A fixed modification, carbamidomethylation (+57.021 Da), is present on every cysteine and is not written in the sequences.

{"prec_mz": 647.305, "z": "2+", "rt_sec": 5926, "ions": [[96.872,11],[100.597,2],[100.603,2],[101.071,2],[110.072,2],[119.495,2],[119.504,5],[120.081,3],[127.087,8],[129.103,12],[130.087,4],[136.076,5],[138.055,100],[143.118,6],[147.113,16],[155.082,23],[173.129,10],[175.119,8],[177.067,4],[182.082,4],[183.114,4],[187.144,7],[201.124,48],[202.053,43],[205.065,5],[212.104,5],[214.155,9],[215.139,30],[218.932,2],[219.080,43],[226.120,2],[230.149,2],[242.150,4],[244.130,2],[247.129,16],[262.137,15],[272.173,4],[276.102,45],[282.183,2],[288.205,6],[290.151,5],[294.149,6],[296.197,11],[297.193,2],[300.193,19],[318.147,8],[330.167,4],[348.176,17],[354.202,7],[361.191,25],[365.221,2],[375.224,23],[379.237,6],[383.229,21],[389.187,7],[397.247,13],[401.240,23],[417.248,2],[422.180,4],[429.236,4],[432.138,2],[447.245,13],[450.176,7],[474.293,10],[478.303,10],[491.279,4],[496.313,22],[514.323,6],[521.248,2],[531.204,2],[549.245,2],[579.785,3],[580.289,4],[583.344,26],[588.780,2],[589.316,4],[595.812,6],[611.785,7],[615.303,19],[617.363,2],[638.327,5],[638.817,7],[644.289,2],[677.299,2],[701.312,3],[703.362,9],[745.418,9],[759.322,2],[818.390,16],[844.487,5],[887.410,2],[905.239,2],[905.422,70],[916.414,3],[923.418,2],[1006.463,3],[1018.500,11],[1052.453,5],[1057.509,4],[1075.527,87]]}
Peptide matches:
- AM[+15.9949]GLSDNDVLDK (prob. 99%)
Cleavages seen: 11 of 11; Precursor neutral mass: 1292.595 Da; Order not fixed by the main ion series: none
Fragment ions: 129.103 y1-H2O; 130.087 y1-NH3; 147.113 y1; 155.082 b2-CH4SO; 212.104 b3-CH4SO; 219.080 b2; 244.130 y2-H2O; 262.137 y2; 276.102 b3; 318.147 int M[+15.9949]GL; 361.191 a4; 375.224 y3; 389.187 b4; 432.138 int SDND; 474.293 y4; 579.785 y11-CH4SO++; 580.289 y11-CH4SO++ isotope; 589.316 y5; 611.785 y11++; 615.303 parent-CH4SO++; 703.362 y6; 818.390 y7; 887.410 y8-H2O; 905.422 y8; 1018.500 y9; 1057.509 y10-H2O; 1075.527 y10

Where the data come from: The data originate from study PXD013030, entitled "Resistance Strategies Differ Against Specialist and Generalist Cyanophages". Recorded for this sample: organism: Synechococcus; treatment: cyanophage infection. Digestion of the proteins employed trypsin. Fragmentation: HCD; instrument: Q Exactive.